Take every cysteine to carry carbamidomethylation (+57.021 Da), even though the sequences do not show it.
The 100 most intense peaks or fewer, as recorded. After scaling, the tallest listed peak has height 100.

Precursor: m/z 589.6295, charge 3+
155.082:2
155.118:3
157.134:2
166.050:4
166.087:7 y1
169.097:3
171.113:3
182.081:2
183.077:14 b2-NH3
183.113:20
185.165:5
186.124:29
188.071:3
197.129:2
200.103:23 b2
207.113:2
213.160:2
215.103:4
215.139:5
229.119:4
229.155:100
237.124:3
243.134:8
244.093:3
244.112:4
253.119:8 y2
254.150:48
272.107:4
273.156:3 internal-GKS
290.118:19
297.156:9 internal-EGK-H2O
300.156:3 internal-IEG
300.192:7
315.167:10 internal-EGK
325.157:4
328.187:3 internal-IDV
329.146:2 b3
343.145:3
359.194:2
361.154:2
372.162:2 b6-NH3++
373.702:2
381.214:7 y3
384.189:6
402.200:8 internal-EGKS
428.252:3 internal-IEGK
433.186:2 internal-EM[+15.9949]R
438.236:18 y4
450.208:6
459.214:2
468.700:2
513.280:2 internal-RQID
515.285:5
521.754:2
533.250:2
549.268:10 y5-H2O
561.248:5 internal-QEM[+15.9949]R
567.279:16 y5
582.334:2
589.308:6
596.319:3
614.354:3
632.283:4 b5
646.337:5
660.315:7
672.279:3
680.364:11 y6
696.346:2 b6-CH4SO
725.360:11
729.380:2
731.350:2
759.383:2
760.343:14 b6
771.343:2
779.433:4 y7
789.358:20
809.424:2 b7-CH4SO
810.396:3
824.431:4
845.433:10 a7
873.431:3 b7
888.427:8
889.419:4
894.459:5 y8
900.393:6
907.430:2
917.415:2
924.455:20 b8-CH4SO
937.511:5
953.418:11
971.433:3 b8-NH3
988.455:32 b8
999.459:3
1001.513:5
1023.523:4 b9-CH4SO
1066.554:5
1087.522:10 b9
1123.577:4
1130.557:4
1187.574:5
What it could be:
1. AQEM[+15.9949]RQIDVIEGKSF (prob. 0.99)
Chemical formula: C75H123N21O26S | Calculated monoisotopic mass: 1765.8669 Da | Bonds covered: 12 of 14 | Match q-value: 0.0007 | Organism: Caenorhabditis elegans | Precursor neutral mass: 1765.867 Da | Order not fixed by the main ion series: A1-Q2, M4-R5

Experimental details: The sample was obtained from Caenorhabditis elegans. Conditions of this sample: strain: syp-4::ha(ie29); gfp::cosa-1(meIs8); genotype: HA-tagged SYP-4, GFP-tagged COSA-1; material: meiotic nuclei from germline; time: young adult (48 hours after L1); medium: peptone-enriched nematode growth medium with E. coli OP50; treatment: bait: anti-HA antibody (SYP-4::HA); extract: anti-HA immunoprecipitation, in-gel digestion. Proteolytic enzyme: chymotrypsin.